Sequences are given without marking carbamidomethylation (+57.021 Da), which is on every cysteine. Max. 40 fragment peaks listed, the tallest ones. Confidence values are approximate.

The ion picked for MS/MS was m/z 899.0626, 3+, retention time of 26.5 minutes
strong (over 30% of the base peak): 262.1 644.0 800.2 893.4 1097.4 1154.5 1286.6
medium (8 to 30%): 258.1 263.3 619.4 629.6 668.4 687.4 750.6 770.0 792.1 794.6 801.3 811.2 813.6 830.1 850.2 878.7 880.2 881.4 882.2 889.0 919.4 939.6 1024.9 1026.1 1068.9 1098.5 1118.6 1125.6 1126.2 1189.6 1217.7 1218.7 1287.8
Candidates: unassigned

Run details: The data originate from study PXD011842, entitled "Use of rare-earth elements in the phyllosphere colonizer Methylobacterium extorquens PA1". Species sampled: Methylorubrum extorquens PA1. Sample conditions: strain: PA1; material: bacterial cells. Proteins were digested with trypsin. The instrument was Orbitrap Fusion, and the fragmentation method was HCD. Expect fragment mass errors of up to 0.5 m/z.